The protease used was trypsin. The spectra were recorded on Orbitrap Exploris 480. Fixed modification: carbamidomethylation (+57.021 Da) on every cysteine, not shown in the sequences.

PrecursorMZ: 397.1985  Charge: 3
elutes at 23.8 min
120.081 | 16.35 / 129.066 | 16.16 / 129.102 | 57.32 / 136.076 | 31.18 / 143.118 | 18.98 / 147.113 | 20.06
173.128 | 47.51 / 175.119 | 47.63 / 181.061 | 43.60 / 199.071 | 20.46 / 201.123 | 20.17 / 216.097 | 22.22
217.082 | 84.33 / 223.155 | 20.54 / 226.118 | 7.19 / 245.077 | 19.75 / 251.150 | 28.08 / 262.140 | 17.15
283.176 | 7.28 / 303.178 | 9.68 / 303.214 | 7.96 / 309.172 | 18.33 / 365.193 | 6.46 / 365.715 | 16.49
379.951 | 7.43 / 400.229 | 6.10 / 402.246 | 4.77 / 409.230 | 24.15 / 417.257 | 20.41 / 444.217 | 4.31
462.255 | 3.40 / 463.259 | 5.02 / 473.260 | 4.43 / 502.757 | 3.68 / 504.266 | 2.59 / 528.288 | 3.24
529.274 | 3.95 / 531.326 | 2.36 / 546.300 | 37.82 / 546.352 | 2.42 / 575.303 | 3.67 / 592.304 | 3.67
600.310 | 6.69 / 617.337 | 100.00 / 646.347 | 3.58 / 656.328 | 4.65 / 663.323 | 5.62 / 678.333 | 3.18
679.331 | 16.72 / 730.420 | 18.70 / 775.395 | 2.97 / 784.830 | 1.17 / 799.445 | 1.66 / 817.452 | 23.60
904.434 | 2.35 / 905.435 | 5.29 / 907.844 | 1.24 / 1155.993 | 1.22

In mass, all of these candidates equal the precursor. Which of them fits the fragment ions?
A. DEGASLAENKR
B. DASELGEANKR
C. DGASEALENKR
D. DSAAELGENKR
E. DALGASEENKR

The peptide is DEGASLAENKR (A).

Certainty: 0.99
Marked peaks:
617.337  y5
217.082  a2
175.119  y1
173.128  int SL-CO
546.300  y4
409.230  y7^2
817.452  y7
216.097  int GAS
417.257  y3
201.123  int SL
245.077  b2
730.420  y6
309.172  y5^2
365.715  y6^2
129.066  int GA
303.214  y2
600.310  y5-NH3
400.229  y3-NH3
473.260  y9^2
529.274  y4-NH3
528.288  y4-H2O
799.445  y7-H2O